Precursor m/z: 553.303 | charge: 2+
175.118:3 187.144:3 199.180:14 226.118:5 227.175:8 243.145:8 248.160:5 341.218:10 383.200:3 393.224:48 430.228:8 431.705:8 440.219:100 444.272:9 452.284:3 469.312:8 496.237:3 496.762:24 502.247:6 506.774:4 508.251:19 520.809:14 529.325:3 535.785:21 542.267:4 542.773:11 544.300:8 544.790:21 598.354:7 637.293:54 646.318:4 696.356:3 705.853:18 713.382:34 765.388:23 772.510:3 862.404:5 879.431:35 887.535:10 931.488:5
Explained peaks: 175.118 [y1], 393.224 [y3], 508.251 [y4], 637.293 [y5], 765.388 [y6], 383.200 [y6(2+)], 879.431 [y7], 440.219 [y7(2+)], 496.762 [y8(2+)], 227.175 [b2], 341.218 [b3], 469.312 [b4], 598.354 [b5], 713.382 [b6], 931.488 [b8], 862.404 [y7-NH3], 431.705 [y7-NH3(2+)], 452.284 [b4-NH3], 696.356 [b6-NH3], 199.180 [a2], 544.300 [parent-H2O(2+)], 544.790 [parent-NH3(2+)], 243.145 [int NK]
Proposed sequence: LLNKEDFAR
Match probability: 99%
Runners-up: n/a
Modifications: none; Formula: C49H80N14O15; Theoretical neutral mass: 1104.5928 Da; Backbone bonds with an ion: 7 of 8

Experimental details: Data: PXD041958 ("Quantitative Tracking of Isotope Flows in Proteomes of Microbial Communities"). Experimental condition: organism: acid mine drainage microbial community; material: biofilm; time: time point 0; setting: laboratory bioreactor, 40 °C, aerobic. Peptides were generated by digestion with trypsin. Note that the data were acquired on LTQ Orbitrap Velos with CID fragmentation.